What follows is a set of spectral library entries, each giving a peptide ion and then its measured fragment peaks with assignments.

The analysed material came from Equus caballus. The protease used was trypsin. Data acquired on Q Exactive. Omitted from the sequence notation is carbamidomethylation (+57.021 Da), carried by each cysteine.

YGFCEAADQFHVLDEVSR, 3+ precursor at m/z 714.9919
110.072	41.7 (imm. H)
120.081	100.0 (imm. F)
129.103	63.2
130.086	10.4
133.043	12.6 (imm. C(cam))
136.076	92.1 (imm. Y)
147.113	20.1
153.102	10.3
165.102	11.7
170.097	66.7
171.113	24.1
175.119	14.0 (y1)
186.124	8.3
201.123	8.7
203.139	22.9
215.139	9.8
217.082	9.1
221.092	19.1 (b2)
230.113	10.4
233.150	18.8
240.099	13.6
243.117	19.6
254.150	9.7
257.140	11.1
258.109	21.9 (int. AAD)
260.197	15.7
286.140	14.4
288.203	12.1
290.081	14.2
304.187	8.6
312.134	27.9
313.118	9.6
323.140	27.8
330.167	9.3
339.166	9.0
350.188	16.7
357.214	11.6
368.197	32.8
374.240	5.5
403.163	8.1
414.166	9.5
437.183	9.0
449.211	5.8
455.193	23.7
483.225	41.8
490.262	15.1 (y4)
527.251	8.5
560.319	9.4
566.260	10.3
584.272	12.2
605.290	9.0 (y5)
697.355	11.0
718.374	16.9 (y6)
795.436	8.3
808.391	9.1 (y14^2+)
817.443	18.1 (y7)
954.502	19.6 (y8)
1101.571	10.5 (y9)
Chance of being right: 99%

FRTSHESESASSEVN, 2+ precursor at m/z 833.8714
102.056	35.4 (imm. E)
110.072	25.0 (imm. H)
133.061	100.0 (y1)
159.076	8.1 (int. SA)
199.072	18.0 (int. ES-H2O)
201.123	8.1 (int. EV-CO)
215.103	17.9 (y2-NH3)
217.082	37.6 (int. ES)
229.118	13.5 (int. EV)
232.130	49.5 (y2)
286.104	25.8 (int. SES-H2O)
304.114	26.7 (int. SES)
315.164	14.1
316.150	12.0 (int. SEV)
379.682	23.2
423.199	22.9 (b7^2+)
449.773	14.8
473.722	14.9
478.714	19.7 (b8-H2O^2+)
487.721	41.1 (b8^2+)
522.231	65.2 (b9-H2O^2+)
531.237	83.1 (b9^2+)
548.746	8.4
552.758	16.9
557.750	87.6 (b10-H2O^2+)
566.755	56.6 (b10^2+)
601.267	45.4 (b11-H2O^2+)
610.272	52.1 (b11^2+)
629.317	38.4 (b5)
635.777	69.1
644.782	54.1 (b12-H2O^2+)
653.787	13.5 (b12^2+)
654.286	15.9 (b12^2+ isotope)
704.310	17.5
709.303	46.9 (b13-H2O^2+)
718.308	42.4 (b13^2+)
758.357	48.6 (b6)
838.451	14.2
946.439	17.2 (a8)
974.433	35.0 (b8)
1104.507	18.4 (a10)
1132.503	27.0 (b10)
1201.524	13.2 (b11-H2O)
1219.528	15.5 (b11)
1288.557	14.5 (b12-H2O)
1306.567	14.8 (b12)
1407.611	26.4 (a13)
1435.609	40.1 (b13)
Chance of being right: 99%